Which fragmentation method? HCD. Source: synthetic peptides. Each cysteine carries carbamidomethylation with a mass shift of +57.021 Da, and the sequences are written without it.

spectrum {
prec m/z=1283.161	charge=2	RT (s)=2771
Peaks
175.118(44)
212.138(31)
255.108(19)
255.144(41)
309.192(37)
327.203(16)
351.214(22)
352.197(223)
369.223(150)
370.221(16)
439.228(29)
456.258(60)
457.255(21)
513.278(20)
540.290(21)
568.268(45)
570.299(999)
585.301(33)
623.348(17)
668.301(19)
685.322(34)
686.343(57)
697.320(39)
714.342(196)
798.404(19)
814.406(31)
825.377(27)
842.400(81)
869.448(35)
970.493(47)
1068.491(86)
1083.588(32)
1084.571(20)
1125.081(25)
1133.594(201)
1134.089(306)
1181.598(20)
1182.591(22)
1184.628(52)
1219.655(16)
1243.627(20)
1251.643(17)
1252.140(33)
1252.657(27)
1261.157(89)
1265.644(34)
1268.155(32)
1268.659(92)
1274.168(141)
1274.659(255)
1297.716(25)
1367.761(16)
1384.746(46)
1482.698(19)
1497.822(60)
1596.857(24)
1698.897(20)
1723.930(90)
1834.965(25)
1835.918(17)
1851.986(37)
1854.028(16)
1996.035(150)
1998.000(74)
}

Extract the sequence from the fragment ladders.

With a charge of 2+, the precursor at m/z 1283.161 amounts to 2564.307 Da as a neutral molecule.

The y series goes from the C-terminus, and its starting value is water plus a proton (19.018):
y1 175.118: +156.100 = R
y3 369.223: +194.105 = tentatively P + P
y5 513.278: +144.055 = perhaps G + S (order unknown)
y6 570.299: +57.021 = G
y7 685.322: +115.023 = D
y8 798.404: +113.082 = L/I
y9 869.448: +71.044 = A
y10 970.493: +101.045 = T
y11 1083.588: +113.095 = L/I
y12 1184.628: +101.040 = T
y13 1297.716: +113.088 = L/I
y14 1384.746: +87.030 = S
y15 1497.822: +113.076 = L/I
y17 1723.930: +226.108 = perhaps E + P (order unknown)
y18 1851.986: +128.056 = Q
Mass difference, last y ion to MH+: 713.33 = an unassigned stretch

Reading the b ions from the N-terminus, with a proton (1.007) as the start:
b(n) 456.258: +455.251 = an unassigned stretch
b(n) 585.301: +129.043 = E
b(n) 714.342: +129.041 = E
b(n) 842.400: +128.058 = Q
b(n) 1068.491: +226.091 = perhaps E + P (order unknown)
b(n) 1996.035: +927.544 = an unassigned stretch

That gives [gap 455.251]EEQ[gap 226.091]LSLTLTALDG[gap 144.055][gap 194.105]R; these steps do not settle the rest. I and L are not distinguished.

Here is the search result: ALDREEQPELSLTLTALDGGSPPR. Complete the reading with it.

Gap 455.251 -> ALDR (455.249)
Gap 226.091 -> PE (226.095)
Gap 144.055 -> GS (144.053)
Gap 194.105 -> PP (194.106)
Calculated mass 2564.308 Da; observed 2564.307 Da.

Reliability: secure, 99%
Interpreted peaks:
mz,ion
175.118,y1
255.144,y2-17
351.214,y3-18
352.197,y3-17
369.223,y3
439.228,b4-17
456.258,b4
513.278,y5
568.268,b5-17
570.299,y6
585.301,b5
668.301,y7-17
685.322,y7
686.343,a6
697.320,b6-17
714.342,b6
798.404,y8
814.406,a7
825.377,b7-17
842.400,b7
869.448,y9
970.493,y10
1068.491,b9
1083.588,y11
1125.081,y21-17(2+)
1133.594,y21(2+)
1134.089,y21(2+) 13C
1181.598,b10
1182.591,y22-17(2+)
1184.628,y12
1274.168,prec-18(2+)
1274.659,prec-17(2+)
1297.716,y13
1384.746,y14
1497.822,y15
1723.930,y17
1834.965,y18-17
1851.986,y18
1996.035,b18